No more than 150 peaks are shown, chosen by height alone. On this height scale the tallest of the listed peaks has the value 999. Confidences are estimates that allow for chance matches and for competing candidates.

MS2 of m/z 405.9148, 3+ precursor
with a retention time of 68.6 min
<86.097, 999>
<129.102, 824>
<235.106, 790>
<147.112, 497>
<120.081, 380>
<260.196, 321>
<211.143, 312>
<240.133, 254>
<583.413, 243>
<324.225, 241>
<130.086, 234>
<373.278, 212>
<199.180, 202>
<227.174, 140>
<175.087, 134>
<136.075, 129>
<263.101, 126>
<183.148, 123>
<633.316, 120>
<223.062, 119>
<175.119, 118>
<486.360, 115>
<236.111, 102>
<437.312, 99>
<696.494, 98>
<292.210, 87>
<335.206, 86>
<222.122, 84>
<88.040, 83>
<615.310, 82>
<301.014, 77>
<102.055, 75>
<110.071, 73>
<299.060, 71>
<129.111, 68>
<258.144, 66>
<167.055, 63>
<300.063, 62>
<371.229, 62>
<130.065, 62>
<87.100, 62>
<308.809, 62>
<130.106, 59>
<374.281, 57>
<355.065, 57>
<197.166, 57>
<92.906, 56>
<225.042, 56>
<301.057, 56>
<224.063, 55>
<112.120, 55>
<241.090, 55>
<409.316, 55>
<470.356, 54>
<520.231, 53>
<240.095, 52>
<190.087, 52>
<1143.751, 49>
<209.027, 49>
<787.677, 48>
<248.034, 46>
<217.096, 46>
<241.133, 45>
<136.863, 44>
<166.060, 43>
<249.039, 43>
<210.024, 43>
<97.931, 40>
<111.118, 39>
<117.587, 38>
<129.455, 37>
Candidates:
  DFEKLPLLIK - 0.99
Chemical formula: C59H98N12O15
Mass error: -4.0 ppm
Explained intensity: 73%
Bonds covered: 7 of 9
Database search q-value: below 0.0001
Protein match: Aconitate hydratase A (acnA, A0A0K2G845)
Location: 549-558
Annotation: 147.112 (y1 +K) | 260.196 (y2 +I) | 373.278 (y3 +L) | 486.360 (y4 +L) | 583.413 (y5 +P) | 292.210 (y5^2+) | 696.494 (y6 +L) | 263.101 (b2 +DF) | 520.231 (b4 +EK) | 633.316 (b5 +L) | 129.102 (y1-H2O) | 130.086 (y1-NH3) | 615.310 (b5-H2O) | 88.040 (a1) | 235.106 (a2) | 183.148 (internal LP-CO) | 199.180 (internal LL-CO) | 211.143 (internal LP) | 227.174 (internal LL) | 240.133 (internal EK-H2O) | 258.144 (internal EK) | 324.225 (internal LPL) | 437.312 (internal LPLL) | 86.097 (imm L/I) | 102.055 (imm E) | 120.081 (imm F) | 87.100 (imm L/I isotope) | 236.111 (a2 isotope) | 374.281 (y3 isotope)

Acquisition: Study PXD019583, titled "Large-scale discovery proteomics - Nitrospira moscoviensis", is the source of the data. Sample organism: Nitrospira moscoviensis. The sample: run type: fraction series; strain: M-1; genome: NZ_CP011801.1; material: cells; medium: NOB mineral salts medium with nitrite; setting: membrane bioreactor, steady state; extract: soluble protein fraction, high pH reversed-phase fractionated; fraction: high pH fraction 6. The protein sample was treated with trypsin for digestion. Mass spectrometer used: Q Exactive.